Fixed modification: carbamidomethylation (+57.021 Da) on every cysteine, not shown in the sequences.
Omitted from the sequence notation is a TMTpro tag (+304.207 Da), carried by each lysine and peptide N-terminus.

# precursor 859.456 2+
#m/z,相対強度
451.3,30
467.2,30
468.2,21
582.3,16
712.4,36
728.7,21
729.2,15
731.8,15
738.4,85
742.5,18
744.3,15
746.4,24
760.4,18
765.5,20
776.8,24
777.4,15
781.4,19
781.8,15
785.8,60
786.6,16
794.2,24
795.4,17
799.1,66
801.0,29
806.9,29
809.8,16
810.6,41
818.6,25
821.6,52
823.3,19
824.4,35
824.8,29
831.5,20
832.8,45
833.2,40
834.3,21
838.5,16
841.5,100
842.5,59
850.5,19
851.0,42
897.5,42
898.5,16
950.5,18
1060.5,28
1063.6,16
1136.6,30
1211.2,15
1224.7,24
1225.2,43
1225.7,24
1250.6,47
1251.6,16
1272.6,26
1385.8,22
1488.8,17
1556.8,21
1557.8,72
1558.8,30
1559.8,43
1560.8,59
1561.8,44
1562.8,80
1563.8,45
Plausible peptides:
1) YNGEEYLVLSAR, 90%
Calculated monoisotopic mass: 1716.9007 Da
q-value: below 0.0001
From protein: Co-chaperonin GroES (groES, A0A291QE72)
Protein's organism: Streptomyces formicae
Order not fixed by the main ion series: G3-E4, L7-V8, S10-R12
Assigned peaks: b2 at 582.3, y7 at 821.6, parent-H2O++ at 850.5, b5 at 897.5, b5 iso1 at 898.5, y8 at 950.5, b6 at 1060.5, y10 at 1136.6, y11 at 1250.6, y11 iso1 at 1251.6, b8 at 1272.6, b9 at 1385.8

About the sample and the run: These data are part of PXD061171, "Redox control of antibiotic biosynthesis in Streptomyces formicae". The analysed material came from Streptomyces formicae. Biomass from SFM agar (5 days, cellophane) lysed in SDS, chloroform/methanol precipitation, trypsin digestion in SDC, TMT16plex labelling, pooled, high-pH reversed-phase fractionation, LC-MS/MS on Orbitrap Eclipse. The sample was digested using trypsin. The instrument was Orbitrap Eclipse, and the fragmentation method was CID. Low-resolution MS/MS; allow 0.5 m/z on fragment masses.